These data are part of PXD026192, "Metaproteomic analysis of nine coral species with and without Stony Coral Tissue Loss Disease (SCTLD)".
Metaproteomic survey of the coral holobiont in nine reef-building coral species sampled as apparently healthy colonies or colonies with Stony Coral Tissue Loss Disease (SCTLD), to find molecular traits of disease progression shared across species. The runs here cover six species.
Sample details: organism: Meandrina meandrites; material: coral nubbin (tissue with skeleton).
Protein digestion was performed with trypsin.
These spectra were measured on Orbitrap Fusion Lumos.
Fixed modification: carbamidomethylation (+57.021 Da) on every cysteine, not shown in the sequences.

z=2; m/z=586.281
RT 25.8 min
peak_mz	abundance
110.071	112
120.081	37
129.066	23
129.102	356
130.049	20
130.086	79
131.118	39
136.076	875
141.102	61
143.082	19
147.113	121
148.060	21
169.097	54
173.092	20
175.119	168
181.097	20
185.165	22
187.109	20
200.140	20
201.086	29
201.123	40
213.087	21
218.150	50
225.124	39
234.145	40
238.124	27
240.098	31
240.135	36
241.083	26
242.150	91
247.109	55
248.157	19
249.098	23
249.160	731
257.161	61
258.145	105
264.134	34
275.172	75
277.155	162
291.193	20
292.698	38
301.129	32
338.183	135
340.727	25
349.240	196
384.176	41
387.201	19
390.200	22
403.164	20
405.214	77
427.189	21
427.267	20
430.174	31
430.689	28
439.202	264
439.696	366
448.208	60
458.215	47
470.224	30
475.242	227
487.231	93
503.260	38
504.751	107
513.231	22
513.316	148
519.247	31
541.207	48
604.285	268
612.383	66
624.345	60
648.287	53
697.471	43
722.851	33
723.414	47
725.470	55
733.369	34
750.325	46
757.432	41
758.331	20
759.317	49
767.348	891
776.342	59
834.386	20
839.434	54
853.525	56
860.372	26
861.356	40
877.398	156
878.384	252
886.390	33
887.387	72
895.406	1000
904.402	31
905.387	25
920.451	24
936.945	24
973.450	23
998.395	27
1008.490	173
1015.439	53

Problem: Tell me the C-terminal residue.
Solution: R (arginine).

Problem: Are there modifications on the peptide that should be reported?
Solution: Modifications to report: none.

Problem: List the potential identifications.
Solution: YLQYEHYR - confident, 99%

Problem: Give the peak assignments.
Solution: y1 175.119 | y2 338.183 | y3 475.242 | y4 604.285 | y5 767.348 | y5(2+) 384.176 | y6 895.406 | y6(2+) 448.208 | y7 1008.490 | y7(2+) 504.751 | b2 277.155 | b3 405.214 | b6 834.386 | y3-NH3 458.215 | y5-NH3 750.325 | y6-H2O 877.398 | y6-NH3 878.384 | y6-H2O(2+) 439.202 | y6-NH3(2+) 439.696 | b3-H2O 387.201 | a2 249.160 | int(LQ) 242.150 | int(HY) 301.129 | int(YEH) 430.174 | imm(H) 110.071 | imm(Y) 136.076